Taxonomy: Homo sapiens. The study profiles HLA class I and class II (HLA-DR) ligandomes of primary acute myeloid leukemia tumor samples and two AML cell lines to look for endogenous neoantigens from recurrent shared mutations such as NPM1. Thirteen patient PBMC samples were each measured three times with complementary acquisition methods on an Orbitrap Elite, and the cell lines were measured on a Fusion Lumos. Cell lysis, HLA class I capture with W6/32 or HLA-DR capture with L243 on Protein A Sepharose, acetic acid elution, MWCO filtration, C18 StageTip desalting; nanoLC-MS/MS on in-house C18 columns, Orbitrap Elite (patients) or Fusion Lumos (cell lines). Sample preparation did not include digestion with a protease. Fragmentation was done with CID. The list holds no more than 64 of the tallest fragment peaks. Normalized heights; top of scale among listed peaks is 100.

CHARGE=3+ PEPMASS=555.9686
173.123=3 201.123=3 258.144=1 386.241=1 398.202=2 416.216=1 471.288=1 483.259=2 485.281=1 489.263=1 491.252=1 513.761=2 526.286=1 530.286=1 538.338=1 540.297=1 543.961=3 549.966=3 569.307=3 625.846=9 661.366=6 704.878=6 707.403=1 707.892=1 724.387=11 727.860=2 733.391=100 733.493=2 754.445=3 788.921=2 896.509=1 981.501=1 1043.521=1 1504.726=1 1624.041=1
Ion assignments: b2+ 201.123, b3+ 258.144, b5-H2O+ 398.202, b5+ 416.216, y14+++ 489.263, y9++ 491.252, p-H2O+++ 549.966, y10++ 569.307, y11++ 625.846, y12++ 661.366, y13++ 704.878, b14++ 707.403, y14-H2O++ 724.387, y14++ 733.391, b15++ 788.921, y9+ 981.501
Likeliest peptide: SLGSALRPSTSRSLYA
Est. probability: 99%
Molecular formula: C71H120N22O24
Theoretical neutral mass: 1664.8846 Da
Precursor error: -0.4 ppm
Matched intensity: 83%
Bonds covered: 8 of 15
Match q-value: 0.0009
From protein: Vimentin (VIM, P08670)
Organism: Homo sapiens
Measured neutral mass: 1664.884 Da
Order not fixed by the main ion series: S1-L2, P8-L14